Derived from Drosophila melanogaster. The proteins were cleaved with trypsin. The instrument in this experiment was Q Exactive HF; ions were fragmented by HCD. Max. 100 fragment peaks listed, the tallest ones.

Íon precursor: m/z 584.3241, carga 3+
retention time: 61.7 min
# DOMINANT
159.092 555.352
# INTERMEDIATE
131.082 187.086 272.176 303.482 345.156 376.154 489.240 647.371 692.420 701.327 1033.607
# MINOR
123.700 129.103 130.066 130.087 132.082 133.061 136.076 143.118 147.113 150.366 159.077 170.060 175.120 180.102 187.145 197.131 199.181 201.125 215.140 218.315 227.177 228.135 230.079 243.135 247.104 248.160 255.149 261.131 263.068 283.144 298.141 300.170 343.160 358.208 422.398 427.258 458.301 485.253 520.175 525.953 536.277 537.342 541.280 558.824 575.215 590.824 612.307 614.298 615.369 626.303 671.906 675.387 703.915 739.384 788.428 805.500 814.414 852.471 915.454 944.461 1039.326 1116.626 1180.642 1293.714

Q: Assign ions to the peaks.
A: 147.113 = y1 +K, 248.160 = y2 +T, 458.301 = y4 +PL, 555.352 = y5 +P, 692.420 = y6 +H, 805.500 = y7 +I, 1033.607 = y9 +DL, 1180.642 = y10 +M[Oxidation], 590.824 = y10++, 1293.714 = y11 +L, 647.371 = y11++, 703.915 = y12++ +I, 159.077 = b2 +SA, 345.156 = b3 +W, 129.103 = y1-H2O, 130.087 = y1-NH3, 537.342 = y5-H2O, 675.387 = y6-NH3, 558.824 = y10-CH4SO++, 615.369 = y11-CH4SO++, 671.906 = y12-CH4SO++, 788.428 = y13-NH3++, 131.082 = a2, 187.145 = internal LT-CO, 197.131 = internal LT-H2O, 199.181 = internal IL-CO, 215.140 = internal LT, 227.177 = internal IL, 263.068 = internal M[Oxidation]D, 272.176 = internal WI-CO, 300.170 = internal WI, 376.154 = internal LM[Oxidation]D, 489.240 = internal ILM[Oxidation]D, 159.092 = immonium W

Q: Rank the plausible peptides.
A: SAWILM[Oxidation]DLIHPPLTK
Est. probability: 0.99

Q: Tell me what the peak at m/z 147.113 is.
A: Peak at m/z 147.113, assigned y1: the last residue (K), charge 1+.

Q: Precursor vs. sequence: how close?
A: Since the calculated m/z is 584.3235, the error works out to +1.0 ppm.

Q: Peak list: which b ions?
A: b2 and b3.

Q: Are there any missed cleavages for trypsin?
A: No, none.